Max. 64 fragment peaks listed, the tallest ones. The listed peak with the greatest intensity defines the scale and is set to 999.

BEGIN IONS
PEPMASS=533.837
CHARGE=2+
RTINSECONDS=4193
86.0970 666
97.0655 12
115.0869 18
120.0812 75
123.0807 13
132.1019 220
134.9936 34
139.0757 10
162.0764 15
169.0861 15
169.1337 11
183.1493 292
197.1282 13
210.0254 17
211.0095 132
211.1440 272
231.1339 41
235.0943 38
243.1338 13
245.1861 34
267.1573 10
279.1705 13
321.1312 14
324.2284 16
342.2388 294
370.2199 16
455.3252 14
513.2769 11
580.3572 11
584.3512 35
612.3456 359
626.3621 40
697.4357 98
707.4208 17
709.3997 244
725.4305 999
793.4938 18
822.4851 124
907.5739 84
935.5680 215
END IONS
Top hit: VNRLEIPIL, probability 99%
Monoisotopic mass: 1065.6546 Da
Matched intensity: 83%
Bond coverage: 5 of 8
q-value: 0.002
Protein match: Basement membrane-specific heparan sulfate proteoglycan core protein (GEV33_012193, A0A8J6HA11)
Precursor neutral mass: 1065.659 Da
Annotation: 86.0970 = imm. L/I, 132.1019 = y1, 183.1493 = internal IP-CO, 211.1440 = internal IP, 243.1338 = internal LE, 245.1861 = y2, 324.2284 = y3-H2O, 342.2388 = y3, 370.2199 = b3, 455.3252 = y4, 513.2769 = internal NRLE, 584.3512 = a5, 612.3456 = b5, 697.4357 = a6, 707.4208 = b6-H2O, 725.4305 = b6, 822.4851 = b7, 907.5739 = a8, 935.5680 = b8

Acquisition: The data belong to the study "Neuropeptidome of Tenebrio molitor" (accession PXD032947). Material from Tenebrio molitor was analysed. The experiment did not involve protease digestion of the sample. The data come from Q Exactive.